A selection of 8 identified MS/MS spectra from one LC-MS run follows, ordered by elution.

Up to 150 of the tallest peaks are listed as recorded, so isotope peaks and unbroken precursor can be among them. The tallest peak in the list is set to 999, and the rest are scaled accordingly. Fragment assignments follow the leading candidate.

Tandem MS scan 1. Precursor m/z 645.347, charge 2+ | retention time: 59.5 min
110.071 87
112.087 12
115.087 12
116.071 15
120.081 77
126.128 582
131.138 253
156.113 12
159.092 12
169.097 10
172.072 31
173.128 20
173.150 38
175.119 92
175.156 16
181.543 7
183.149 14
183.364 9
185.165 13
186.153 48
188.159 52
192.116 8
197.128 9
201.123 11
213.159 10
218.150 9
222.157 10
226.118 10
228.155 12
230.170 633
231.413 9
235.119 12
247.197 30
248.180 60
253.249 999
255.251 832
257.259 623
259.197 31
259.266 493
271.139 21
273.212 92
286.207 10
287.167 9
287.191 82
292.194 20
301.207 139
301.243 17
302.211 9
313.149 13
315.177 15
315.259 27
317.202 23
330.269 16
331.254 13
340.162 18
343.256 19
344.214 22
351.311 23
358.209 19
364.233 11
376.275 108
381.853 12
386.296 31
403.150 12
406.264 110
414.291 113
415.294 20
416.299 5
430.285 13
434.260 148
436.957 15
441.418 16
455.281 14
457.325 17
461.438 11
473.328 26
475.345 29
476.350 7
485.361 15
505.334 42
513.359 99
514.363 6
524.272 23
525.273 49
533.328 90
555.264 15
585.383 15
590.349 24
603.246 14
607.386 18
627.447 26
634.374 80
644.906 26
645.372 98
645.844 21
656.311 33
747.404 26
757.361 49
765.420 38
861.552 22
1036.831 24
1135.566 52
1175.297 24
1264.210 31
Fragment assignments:
y1 +K[+229.1629] 376.275
y2 +C[+45.9877] 525.273
y3 +M 656.311
y4 +T 757.361
b1 +[+229.1629]-G 287.191
b2 +F 434.260
b3 +V 533.328
b4 +T 634.374
b5 +M 765.420
b5-H2O 747.404
a1 259.197
a2 406.264
a3 505.334
immonium F 120.081
whole tag 230.170
tag reporter 126.128
tag reporter 131.138
Proposed sequence: [+229.1629]-GFVTMC[+45.9877]K[+229.1629]
Match probability: 90%

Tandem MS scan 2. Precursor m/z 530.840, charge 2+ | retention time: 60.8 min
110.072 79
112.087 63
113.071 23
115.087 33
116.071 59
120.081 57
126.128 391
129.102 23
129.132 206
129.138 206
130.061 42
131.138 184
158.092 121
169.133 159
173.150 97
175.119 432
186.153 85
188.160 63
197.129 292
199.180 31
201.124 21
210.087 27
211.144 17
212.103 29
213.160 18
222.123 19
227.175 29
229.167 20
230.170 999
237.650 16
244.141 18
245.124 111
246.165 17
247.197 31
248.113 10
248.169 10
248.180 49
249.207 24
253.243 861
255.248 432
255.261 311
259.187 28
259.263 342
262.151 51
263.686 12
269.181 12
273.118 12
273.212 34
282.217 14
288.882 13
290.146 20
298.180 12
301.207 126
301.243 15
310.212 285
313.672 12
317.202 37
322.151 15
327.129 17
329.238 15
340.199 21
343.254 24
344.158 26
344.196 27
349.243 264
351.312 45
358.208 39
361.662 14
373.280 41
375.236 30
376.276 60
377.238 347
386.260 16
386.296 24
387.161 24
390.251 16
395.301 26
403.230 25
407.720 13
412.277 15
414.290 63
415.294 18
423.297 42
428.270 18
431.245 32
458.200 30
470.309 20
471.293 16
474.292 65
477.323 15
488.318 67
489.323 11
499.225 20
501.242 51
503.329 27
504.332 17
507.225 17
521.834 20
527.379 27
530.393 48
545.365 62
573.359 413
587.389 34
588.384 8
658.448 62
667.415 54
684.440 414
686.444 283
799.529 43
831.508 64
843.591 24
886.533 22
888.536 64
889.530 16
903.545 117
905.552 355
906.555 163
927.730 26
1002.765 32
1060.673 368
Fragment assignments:
y1 +R 175.119
y2 +S 262.151
y3 +L 375.236
y4 +L 488.318
y5 +V 587.389
y6 +P 684.440
b1 +(+229.16)-F 377.238
b2 +P 474.292
b3 +V 573.359
b4 +L 686.444
b5 +L 799.529
y1-NH3 158.092
y2-H2O 244.141
y2-NH3 245.124
y3-NH3 358.208
y4-H2O 470.309
y4-NH3 471.293
y6-NH3 667.415
a1 349.243
a3 545.365
a4 658.448
precursor-H2O^2+ 521.834
precursor 1060.673
internal PVL 310.212
internal PVLL 423.297
immonium R-NH3 112.087
immonium F 120.081
whole tag 230.170
tag reporter 126.128
tag reporter 129.132
tag reporter 129.138
tag reporter 131.138
y4 13C 489.323
Proposed sequence: (+229.16)-FPVLLSR
Match probability: 99%
Calculated monoisotopic mass: 1059.6644 Da | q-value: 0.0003 | Order not fixed by the main ion series: none

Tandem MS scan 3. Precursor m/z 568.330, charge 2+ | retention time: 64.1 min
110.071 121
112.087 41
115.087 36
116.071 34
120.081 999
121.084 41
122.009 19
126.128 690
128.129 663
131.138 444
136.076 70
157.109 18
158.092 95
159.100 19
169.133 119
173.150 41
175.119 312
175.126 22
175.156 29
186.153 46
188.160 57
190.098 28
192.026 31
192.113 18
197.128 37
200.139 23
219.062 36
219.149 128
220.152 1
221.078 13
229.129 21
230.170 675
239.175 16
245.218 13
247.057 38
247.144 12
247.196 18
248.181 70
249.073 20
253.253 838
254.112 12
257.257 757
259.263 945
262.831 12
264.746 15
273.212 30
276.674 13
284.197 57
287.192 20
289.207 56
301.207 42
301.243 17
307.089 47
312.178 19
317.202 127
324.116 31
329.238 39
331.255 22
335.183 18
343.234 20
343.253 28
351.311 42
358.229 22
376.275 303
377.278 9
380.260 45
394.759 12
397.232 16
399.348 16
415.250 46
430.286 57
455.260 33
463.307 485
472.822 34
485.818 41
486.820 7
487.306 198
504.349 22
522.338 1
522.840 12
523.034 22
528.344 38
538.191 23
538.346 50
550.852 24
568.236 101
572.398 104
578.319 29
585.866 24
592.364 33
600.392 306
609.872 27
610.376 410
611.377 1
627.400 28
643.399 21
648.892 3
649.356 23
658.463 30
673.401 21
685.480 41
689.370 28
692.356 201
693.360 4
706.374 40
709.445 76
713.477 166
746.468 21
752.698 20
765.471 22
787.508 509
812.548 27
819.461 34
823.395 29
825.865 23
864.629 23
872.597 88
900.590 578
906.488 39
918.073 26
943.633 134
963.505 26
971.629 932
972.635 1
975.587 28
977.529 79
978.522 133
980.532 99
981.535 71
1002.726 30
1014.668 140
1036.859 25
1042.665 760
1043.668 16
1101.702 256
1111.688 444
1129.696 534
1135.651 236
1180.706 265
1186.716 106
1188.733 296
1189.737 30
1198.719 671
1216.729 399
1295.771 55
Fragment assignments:
y1 +R 175.119
y2 +C[+45.9877] 324.116
y5 +LIV 649.356
y6 +G 706.374
y7 +L 819.461
b1 +[+229.1629]-S 317.202
b2 +L 430.286
b3 +G 487.306
b4 +L 600.392
b5 +I 713.477
b6 +V 812.548
y1-H2O 157.109
y1-NH3 158.092
y2-NH3 307.089
a1 289.207
a4 572.398
a5 685.480
precursor 1135.651
immonium R-NH3 112.087
whole tag 230.170
tag reporter 126.128
tag reporter 128.129
tag reporter 131.138
Proposed sequence: [+229.1629]-SLGLIVC[+45.9877]R
Match probability: 90%
Looks chimeric with: (+229.16)-AK(+229.16)ELAASSPVFVFSK(+229.16), charge 4, m/z 567.85; its peaks: y1 376.275, y2 463.307, y3 610.376, b2 658.463, y4 709.445, b3 787.508, b4 900.590, b5 971.629, b6 1042.665, b7 1129.696, b8 1216.729

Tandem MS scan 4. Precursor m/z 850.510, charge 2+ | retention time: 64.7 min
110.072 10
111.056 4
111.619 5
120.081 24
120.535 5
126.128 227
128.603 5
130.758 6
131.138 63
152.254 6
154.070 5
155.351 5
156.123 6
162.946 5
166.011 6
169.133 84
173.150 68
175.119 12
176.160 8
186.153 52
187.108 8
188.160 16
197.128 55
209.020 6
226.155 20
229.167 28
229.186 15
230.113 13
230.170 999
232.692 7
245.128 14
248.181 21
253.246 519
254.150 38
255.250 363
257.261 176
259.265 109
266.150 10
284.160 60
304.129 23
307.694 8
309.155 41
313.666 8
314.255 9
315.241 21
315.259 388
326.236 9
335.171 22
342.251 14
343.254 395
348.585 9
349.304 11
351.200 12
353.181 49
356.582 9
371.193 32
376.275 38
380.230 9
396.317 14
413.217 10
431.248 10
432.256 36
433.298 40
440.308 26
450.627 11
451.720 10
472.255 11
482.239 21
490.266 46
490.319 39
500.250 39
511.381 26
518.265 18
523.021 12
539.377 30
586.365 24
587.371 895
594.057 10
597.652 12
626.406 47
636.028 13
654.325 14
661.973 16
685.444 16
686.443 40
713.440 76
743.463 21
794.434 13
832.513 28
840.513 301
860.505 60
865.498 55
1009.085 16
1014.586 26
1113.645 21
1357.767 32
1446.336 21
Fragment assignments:
y1 +K(+229.16) 376.275
y2 +G 433.298
y3 +G 490.319
y4 +P 587.371
y5 +V 686.443
y6 +G 743.463
y7 +P 840.513
y12 1357.767
b1 +(+229.16)-I 343.254
b2 +P 440.308
b3 +V 539.377
b4 +S 626.406
b5 +S 713.440
b6 +F 860.505
b8 +PG 1014.586
b9 +V 1113.645
a1 315.259
a3 511.381
a5 685.444
a6 832.513
internal PV-CO 169.133
internal VS 187.108
internal PV 197.128
internal FP 245.128
internal PGV 254.150
internal PVS-H2O 266.150
internal PVS 284.160
internal PGVP 351.200
internal PVSS 371.193
internal PVSSF 518.265
immonium F 120.081
whole tag 230.170
tag reporter 126.128
tag reporter 131.138
Proposed sequence: (+229.16)-IPVSSFPGVPGGK(+229.16)
Match probability: 99%
Calculated monoisotopic mass: 1699.0074 Da | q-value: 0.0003 | Order not fixed by the main ion series: none

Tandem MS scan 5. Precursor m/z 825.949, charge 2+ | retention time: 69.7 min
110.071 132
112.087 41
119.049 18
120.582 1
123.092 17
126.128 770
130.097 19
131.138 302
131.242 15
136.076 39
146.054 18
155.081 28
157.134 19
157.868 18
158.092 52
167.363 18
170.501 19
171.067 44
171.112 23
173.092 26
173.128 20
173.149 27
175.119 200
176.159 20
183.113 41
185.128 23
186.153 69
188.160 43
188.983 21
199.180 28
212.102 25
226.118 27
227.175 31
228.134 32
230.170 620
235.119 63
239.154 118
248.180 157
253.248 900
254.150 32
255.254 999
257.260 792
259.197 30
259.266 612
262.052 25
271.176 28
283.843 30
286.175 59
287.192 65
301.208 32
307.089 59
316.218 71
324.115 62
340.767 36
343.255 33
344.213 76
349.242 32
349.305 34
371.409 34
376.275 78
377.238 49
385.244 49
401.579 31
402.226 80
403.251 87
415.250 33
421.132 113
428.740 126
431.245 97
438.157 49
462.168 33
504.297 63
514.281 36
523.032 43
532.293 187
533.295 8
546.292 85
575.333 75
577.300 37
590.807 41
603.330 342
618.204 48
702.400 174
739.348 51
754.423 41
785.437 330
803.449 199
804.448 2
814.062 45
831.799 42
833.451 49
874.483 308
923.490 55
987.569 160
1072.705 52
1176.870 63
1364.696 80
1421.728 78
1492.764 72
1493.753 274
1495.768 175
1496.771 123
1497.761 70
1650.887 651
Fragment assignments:
y1 +R 175.119
y2 +C[+45.9877] 324.115
y3 +N 438.157
y13 1364.696
b1 +[+229.1629]-G 287.192
b2 +G 344.213
b3 +S 431.245
b4 +T 532.293
b5 +A 603.330
b6 +V 702.400
b7 +T 803.449
b8 +A 874.483
b9 +I 987.569
y1-NH3 158.092
y2-NH3 307.089
y3-NH3 421.132
b4-H2O 514.281
b7-H2O 785.437
a1 259.197
a2 316.218
a3 403.251
a4 504.297
a5 575.333
precursor 1650.887
internal TAI 286.175
internal VTAI 385.244
immonium R-NH3 112.087
whole tag 230.170
tag reporter 126.128
tag reporter 131.138
b4 13C 533.295
b7 13C 804.448
Proposed sequence: [+229.1629]-GGSTAVTAILINC[+45.9877]R
Match probability: 90%

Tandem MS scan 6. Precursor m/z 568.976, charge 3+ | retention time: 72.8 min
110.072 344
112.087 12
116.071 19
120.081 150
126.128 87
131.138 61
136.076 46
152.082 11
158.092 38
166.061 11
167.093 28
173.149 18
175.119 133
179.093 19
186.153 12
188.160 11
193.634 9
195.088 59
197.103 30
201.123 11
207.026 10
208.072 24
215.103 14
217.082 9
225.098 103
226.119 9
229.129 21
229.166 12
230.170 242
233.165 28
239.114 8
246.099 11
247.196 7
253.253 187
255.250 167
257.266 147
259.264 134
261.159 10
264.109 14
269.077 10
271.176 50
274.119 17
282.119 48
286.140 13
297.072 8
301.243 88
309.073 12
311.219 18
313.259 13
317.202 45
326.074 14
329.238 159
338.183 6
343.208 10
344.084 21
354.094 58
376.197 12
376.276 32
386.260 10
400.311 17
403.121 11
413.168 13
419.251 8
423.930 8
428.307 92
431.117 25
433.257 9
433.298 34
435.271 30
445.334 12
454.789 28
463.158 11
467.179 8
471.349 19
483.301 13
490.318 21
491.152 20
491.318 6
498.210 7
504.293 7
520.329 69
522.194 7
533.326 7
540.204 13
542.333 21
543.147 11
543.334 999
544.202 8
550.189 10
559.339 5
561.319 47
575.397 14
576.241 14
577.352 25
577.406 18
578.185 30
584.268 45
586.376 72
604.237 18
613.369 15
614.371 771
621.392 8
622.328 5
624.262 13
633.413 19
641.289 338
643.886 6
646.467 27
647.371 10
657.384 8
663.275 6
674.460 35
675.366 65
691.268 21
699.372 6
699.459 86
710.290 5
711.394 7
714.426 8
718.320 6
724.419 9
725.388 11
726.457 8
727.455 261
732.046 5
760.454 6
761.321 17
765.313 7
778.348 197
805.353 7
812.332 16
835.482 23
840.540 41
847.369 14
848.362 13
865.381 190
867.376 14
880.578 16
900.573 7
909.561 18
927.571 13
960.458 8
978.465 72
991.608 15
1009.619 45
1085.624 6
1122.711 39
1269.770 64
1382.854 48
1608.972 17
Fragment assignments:
y1 +R 175.119
y3 +FL 435.271
y4 +C[+45.9877] 584.268
y5 +G 641.289
y6 +H 778.348
y7 +S 865.381
y8 +I 978.465
b1 +[+229.1629]-V 329.238
b2 +V 428.307
b3 +D 543.334
b4 +A 614.371
b5 +I 727.455
b6 +I 840.540
b7 +S 927.571
y1-NH3 158.092
y2-NH3 271.176
y5-NH3 624.262
y6-NH3 761.321
y7-H2O 847.369
y7-NH3 848.362
y8-H2O 960.458
b7-H2O 909.561
a1 301.243
a2 400.311
a4 586.376
a5 699.459
internal HG-CO 167.093
internal HG 195.088
internal SH-CO 197.103
internal IS 201.123
internal GC[+45.9877] 207.026
internal VD 215.103
internal SH 225.098
internal FL-CO 233.165
internal FL 261.159
internal SHG-H2O 264.109
internal C[+45.9877]F-CO 269.077
internal SHG 282.119
internal VDA 286.140
internal C[+45.9877]F 297.072
internal ISH 338.183
internal HGC[+45.9877] 344.084
internal GC[+45.9877]F 354.094
internal SHGC[+45.9877] 431.117
internal GC[+45.9877]FL 467.179
internal HGC[+45.9877]F 491.152
immonium H 110.072
immonium R-NH3 112.087
immonium F 120.081
whole tag 230.170
tag reporter 126.128
tag reporter 131.138
Proposed sequence: [+229.1629]-VVDAIISHGC[+45.9877]FLR
Match probability: 90%

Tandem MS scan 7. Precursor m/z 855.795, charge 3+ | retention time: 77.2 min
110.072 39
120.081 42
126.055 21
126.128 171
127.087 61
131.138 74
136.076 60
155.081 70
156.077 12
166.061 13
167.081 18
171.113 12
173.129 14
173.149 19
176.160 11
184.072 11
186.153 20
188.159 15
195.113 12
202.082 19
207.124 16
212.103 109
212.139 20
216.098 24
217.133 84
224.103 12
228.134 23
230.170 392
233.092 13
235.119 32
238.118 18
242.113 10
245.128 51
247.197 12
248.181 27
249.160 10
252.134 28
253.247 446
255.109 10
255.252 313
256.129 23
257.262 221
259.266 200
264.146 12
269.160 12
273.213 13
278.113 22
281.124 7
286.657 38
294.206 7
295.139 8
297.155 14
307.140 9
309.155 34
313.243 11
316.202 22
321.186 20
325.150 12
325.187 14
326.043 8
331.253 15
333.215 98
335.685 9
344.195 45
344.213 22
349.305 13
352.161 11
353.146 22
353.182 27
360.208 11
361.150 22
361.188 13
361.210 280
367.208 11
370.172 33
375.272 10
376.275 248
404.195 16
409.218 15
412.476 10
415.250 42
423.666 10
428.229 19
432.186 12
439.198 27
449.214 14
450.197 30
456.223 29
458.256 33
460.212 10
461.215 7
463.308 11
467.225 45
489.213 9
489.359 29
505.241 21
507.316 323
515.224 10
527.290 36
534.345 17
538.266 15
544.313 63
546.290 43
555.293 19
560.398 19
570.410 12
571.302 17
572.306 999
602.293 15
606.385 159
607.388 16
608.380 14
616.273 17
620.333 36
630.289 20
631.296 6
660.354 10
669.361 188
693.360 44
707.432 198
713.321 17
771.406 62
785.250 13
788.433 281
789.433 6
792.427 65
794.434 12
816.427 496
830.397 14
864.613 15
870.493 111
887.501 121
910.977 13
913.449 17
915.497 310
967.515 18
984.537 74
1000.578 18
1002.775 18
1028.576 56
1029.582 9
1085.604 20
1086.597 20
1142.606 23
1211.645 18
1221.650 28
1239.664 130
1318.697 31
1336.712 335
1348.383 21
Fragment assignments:
y1 +K(+229.16) 376.275
y2 +M 507.316
y3 +V 606.385
y4 +T 707.432
y5 +Y 870.493
y6 +N 984.537
y8 +GT 1142.606
y9 +P 1239.664
y9^2+ 620.333
y10 +P 1336.712
b1 +(+229.16)-M 361.210
b3 +PN 572.306
b4 +P 669.361
b5 +F 816.427
b6 +V 915.497
b7 +I 1028.576
b8 +G 1085.604
y6-NH3 967.515
y9-H2O 1221.650
y10-H2O 1318.697
b10-H2O 1211.645
a1 333.215
a3 544.313
a5 788.433
a6 887.501
a7 1000.578
internal GP-CO 127.087
internal GP 155.081
internal IG 171.113
internal GSG-H2O 184.072
internal PP 195.113
internal GSG 202.082
internal PN 212.103
internal TN 216.098
internal PF-CO 217.133
internal SGP-H2O 224.103
internal PGT-H2O 238.118
internal SGP 242.113
internal PF 245.128
internal GPP 252.134
internal PGT 256.129
internal NY 278.113
internal PNP 309.155
internal PFV 344.195
internal PPGT 353.182
internal PGTN 370.172
internal PNPF 456.223
internal PPGTN 467.225
internal PNPFV 555.293
internal PPGTNY 630.289
immonium F 120.081
immonium Y 136.076
whole tag 230.170
tag reporter 126.128
tag reporter 131.138
y3 13C 607.388
internal PPGTNY 13C 631.296
a5 13C 789.433
b7 13C 1029.582
Proposed sequence: (+229.16)-MPNPFVIGSGPPGTNYTVMK(+229.16)
Match probability: 99%
Calculated monoisotopic mass: 2564.3537 Da | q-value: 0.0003 | Order not fixed by the main ion series: P2-N3, S9-G10, G13-T14

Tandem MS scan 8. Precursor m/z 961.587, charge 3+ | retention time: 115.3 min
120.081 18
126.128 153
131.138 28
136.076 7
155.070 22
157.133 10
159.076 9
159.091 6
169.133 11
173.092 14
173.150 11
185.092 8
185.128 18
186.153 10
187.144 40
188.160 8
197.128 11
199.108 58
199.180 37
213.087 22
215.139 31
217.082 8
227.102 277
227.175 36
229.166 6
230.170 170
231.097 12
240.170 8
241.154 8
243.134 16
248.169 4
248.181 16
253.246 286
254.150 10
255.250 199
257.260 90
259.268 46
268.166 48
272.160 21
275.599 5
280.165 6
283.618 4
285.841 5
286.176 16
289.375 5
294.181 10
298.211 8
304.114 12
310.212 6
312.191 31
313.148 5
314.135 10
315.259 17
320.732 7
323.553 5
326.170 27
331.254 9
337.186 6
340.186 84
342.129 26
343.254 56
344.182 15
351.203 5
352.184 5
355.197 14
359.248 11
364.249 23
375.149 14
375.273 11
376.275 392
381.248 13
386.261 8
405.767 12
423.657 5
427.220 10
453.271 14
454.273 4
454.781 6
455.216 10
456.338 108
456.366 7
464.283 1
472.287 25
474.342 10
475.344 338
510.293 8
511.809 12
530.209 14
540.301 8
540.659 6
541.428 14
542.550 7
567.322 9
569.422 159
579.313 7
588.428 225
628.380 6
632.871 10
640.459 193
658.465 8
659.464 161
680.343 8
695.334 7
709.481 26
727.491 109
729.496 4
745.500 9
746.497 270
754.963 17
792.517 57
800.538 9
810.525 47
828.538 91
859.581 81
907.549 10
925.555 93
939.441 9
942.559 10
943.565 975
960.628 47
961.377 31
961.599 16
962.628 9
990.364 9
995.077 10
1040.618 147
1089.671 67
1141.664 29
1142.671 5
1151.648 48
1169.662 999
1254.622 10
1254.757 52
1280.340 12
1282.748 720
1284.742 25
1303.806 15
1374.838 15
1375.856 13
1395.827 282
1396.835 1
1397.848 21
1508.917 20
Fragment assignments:
y1 +K(+229.16) 376.275
y2 +V 475.344
y3 +L 588.428
y4 +A 659.464
y5 +S 746.497
y6 +L 859.581
y8 +ET 1089.671
y10 +TL 1303.806
y11 +A 1374.838
b1 +(+229.16)-L 343.254
b2 +L 456.338
b3 +L 569.422
b4 +A 640.459
b5 +S 727.491
b6 +T 828.538
b7 +D 943.565
b8 +P 1040.618
b9 +E 1169.662
b10 +I 1282.748
b11 +I 1395.827
b12 +I 1508.917
y1-NH3 359.248
b5-H2O 709.481
b6-H2O 810.525
b7-H2O 925.555
b9-H2O 1151.648
a1 315.259
a3 541.428
a6 800.538
a9 1141.664
a10 1254.757
internal LA-CO 157.133
internal AS 159.076
internal AT 173.092
internal DP-CO 185.092
internal LA 185.128
internal TL-CO 187.144
internal TL-H2O 197.128
internal PE-CO 199.108
internal LL-CO 199.180
internal DP 213.087
internal TL 215.139
internal TD 217.082
internal PE 227.102
internal LL 227.175
internal ET 231.097
internal EI 243.134
internal LAS-H2O 254.150
internal IAT-H2O 268.166
internal LAS 272.160
internal IAT 286.176
internal LLA 298.211
internal STD 304.114
internal TDP 314.135
internal TLE-H2O 326.170
internal PEI 340.186
internal DPE 342.129
internal TLE 344.182
internal ASTD 375.149
internal PEII 453.271
internal DPEI 455.216
whole tag 230.170
tag reporter 126.128
tag reporter 131.138
internal PEII 13C 454.273
a9 13C 1142.671
b11 13C 1396.835
Proposed sequence: (+229.16)-LLLASTDPEIIIATLETLSALVK(+229.16)
Match probability: 99%
Calculated monoisotopic mass: 2881.7397 Da | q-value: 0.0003 | Order not fixed by the main ion series: T14-L15, E16-T17

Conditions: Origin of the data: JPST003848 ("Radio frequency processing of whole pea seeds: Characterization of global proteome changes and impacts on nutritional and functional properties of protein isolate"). The sample was obtained from Lathyrus oleraceus subsp. oleraceus. Experimental condition: material: seed protein isolate. The enzyme used for digestion was trypsin. Mass spectrometer: Q Exactive.